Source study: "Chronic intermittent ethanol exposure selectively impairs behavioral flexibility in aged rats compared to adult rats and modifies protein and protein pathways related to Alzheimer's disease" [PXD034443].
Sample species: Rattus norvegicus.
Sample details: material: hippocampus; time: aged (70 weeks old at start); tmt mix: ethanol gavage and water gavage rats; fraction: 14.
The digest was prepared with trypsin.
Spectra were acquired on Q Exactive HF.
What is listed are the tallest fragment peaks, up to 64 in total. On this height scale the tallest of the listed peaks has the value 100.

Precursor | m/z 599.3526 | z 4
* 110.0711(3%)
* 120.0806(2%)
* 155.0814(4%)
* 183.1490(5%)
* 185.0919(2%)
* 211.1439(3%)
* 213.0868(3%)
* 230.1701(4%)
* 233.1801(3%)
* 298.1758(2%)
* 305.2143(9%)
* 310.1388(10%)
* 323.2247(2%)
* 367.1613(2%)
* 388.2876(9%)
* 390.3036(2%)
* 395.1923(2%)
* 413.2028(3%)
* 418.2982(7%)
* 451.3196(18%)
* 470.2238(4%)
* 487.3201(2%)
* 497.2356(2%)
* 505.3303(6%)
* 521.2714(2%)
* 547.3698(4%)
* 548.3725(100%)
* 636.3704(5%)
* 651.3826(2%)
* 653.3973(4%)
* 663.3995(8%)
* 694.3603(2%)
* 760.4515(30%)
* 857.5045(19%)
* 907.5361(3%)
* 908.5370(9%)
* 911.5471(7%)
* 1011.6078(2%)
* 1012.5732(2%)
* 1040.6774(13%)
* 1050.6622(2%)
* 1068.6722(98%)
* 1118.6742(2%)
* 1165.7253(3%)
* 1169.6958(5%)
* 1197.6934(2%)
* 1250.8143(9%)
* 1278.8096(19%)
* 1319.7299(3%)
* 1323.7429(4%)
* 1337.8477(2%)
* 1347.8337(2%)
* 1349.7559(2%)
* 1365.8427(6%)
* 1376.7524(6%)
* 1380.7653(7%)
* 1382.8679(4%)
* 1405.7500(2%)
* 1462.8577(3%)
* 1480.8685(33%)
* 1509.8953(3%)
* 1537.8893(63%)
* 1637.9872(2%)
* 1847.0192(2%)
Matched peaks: 451.3196 y(1); 548.3725 y(2); 663.3995 y(3); 760.4515 y(4); 857.5045 y(5); 418.2982 b(1); 505.3303 b(2); 636.3704 b(3); 1068.6722 b(4); 1165.7253 b(5); 1278.8096 b(6); 1365.8427 b(7); 1480.8685 b(8); 1537.8893 b(9); 1847.0192 b(12); 487.3201 b(2)-H2O; 1050.6622 b(4)-H2O; 1347.8337 b(7)-H2O; 1462.8577 b(8)-H2O; 390.3036 a(1); 1040.6774 a(4); 1250.8143 a(6); 1337.8477 a(7); 1509.8953 a(9); 1197.6934 p^2; 155.0814 int(GP); 183.1490 int(PL-CO); 185.0919 int(PD-CO); 211.1439 int(PL); 213.0868 int(PD); 298.1758 int(PLS); 310.1388 int(PPD); 367.1613 int(DGPP); 413.2028 int(PLSD); 470.2238 int(PLSDG); 651.3826 int(SMK(+304.21)); 305.2143 tag ion
Rank 1: (+304.21)-LSMK(+304.21)PLSDGPPDPK(+304.21) (confidence 0.99)
Precursor mass error: +0.1 ppm
Precursor neutral mass: 2393.381 Da